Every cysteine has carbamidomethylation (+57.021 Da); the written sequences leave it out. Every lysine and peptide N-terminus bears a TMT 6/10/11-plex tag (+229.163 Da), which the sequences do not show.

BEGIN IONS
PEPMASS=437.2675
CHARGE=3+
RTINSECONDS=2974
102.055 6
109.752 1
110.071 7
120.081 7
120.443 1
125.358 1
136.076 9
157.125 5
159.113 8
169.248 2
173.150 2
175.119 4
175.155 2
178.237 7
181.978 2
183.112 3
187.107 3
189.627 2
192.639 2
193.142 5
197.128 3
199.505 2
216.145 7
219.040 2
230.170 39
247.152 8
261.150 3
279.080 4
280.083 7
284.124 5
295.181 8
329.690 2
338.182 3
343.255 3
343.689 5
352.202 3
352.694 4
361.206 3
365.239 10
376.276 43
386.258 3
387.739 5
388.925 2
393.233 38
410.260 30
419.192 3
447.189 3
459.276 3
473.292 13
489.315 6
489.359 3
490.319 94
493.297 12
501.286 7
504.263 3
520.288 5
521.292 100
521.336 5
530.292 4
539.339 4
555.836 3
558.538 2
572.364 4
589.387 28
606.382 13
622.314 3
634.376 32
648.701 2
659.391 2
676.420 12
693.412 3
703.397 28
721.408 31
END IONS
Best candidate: YQLSVNK (0.99)
Chemical formula: C54[13C]8H102N12[15N]2O16; Precursor error: -0.0 ppm; Share of listed intensity explained: 70%; Protein: Fibrinogen beta chain (FGB, A0ABI7Z0Z5); Protein positions: 408-414
Assignments: immonium Y = 136.076, int SV-CO = 159.113, int SV = 187.107, tag ion = 230.170, a1 = 365.239, y1 = 376.276, b1 = 393.233, y2-NH3 = 473.292, y2 = 490.319, a2 = 493.297, b2-NH3 = 504.263, b2 = 521.292, y3-NH3 = 572.364, y3 = 589.387, a3 = 606.382, b3 = 634.376, y4-NH3 = 659.391, y4 = 676.420, a4 = 693.412, b4-H2O = 703.397, b4 = 721.408

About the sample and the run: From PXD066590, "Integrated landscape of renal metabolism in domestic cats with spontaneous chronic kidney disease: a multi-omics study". Sample origin: Felis catus. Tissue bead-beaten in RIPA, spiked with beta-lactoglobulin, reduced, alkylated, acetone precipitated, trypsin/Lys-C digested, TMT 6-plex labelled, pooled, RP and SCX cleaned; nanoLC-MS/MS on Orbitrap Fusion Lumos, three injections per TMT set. The sample: material: kidney medulla. Enzyme used for proteolysis: trypsin. Source instrument: Orbitrap Fusion Lumos.